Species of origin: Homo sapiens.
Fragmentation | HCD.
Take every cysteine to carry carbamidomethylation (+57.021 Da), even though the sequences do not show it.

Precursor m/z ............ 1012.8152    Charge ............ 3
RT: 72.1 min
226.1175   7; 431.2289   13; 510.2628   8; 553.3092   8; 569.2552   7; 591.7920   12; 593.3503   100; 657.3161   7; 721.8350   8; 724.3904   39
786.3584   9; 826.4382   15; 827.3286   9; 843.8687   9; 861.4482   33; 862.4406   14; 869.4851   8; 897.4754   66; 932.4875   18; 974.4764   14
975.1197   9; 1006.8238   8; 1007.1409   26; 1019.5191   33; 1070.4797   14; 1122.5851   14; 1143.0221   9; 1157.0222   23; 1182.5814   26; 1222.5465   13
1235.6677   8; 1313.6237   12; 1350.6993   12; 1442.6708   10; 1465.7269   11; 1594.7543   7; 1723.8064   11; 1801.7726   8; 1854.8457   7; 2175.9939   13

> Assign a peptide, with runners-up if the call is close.
DRAPLTATAPQLDDEEMYSAHMPAHLR
Confidence: 99%
Not ruled out: none found

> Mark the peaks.
226.1175 (PQ internal) | 431.2289 (y7 2+) | 510.2628 (y9 2+) | 553.3092 (b5) | 569.2552 (PQLDD internal) | 591.7920 (y10 2+) | 593.3503 (y5) | 657.3161 (y11 2+) | 721.8350 (y12 2+) | 724.3904 (y6) | 786.3584 (y13 2+) | 826.4382 (b8) | 843.8687 (y14 2+) | 861.4482 (y7) | 869.4851 (a9) | 897.4754 (b9) | 932.4875 (y8) | 974.4764 (y26 3+) | 1007.1409 (prec-NH3 3+) | 1019.5191 (y9) | 1070.4797 (y18 2+) | 1122.5851 (b11) | 1157.0222 (b21 2+) | 1182.5814 (y10) | 1222.5465 (b22 2+) | 1235.6677 (b12) | 1313.6237 (y11) | 1350.6993 (b13) | 1442.6708 (y12) | 1465.7269 (b14) | 1594.7543 (b15) | 1723.8064 (b16) | 1801.7726 (y15) | 1854.8457 (b17) | 2175.9939 (b20)